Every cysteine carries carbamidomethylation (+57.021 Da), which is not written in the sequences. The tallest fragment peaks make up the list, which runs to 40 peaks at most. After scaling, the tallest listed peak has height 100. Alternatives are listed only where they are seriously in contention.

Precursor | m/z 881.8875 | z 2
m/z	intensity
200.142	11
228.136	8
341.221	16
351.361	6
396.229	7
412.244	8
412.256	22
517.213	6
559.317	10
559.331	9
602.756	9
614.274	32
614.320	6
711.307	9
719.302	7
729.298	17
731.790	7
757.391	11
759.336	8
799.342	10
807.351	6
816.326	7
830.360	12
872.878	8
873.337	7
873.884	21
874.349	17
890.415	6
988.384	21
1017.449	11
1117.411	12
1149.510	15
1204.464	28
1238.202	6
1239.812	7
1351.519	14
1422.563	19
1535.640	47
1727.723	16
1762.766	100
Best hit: NLIAFSEDGSDPY[+79.9663]VR
Chance of being right: 0.99
Calculated monoisotopic mass: 1761.7611 Da | Error: -0.4 ppm | Bond coverage: 11 of 14 | Measured neutral mass: 1761.760 Da | Order not shown by the fragments: N1-L2, Y13-R15
Fragment matches: p = 1762.766, y13 = 1535.640, y4 = 614.274, y10 = 1204.464, b4 = 412.256, y8 = 988.384, y12 = 1422.563, y5 = 729.298, b3 = 341.221, b11 = 1149.510, y11 = 1351.519, y9 = 1117.411, a2 = 200.142, b10-17 = 1017.449, b7-18 = 757.391, b5 = 559.317, p-18^2 = 872.878, b2 = 228.136, y7 = 873.337, y6 = 816.326, b8 = 890.415, y3 = 517.213

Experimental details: Organism of origin: Homo sapiens. Experimental condition: strain: HEK293T; material: cell lysate; extract: TiO2 phosphopeptide enrichment. enzyme=trypsin.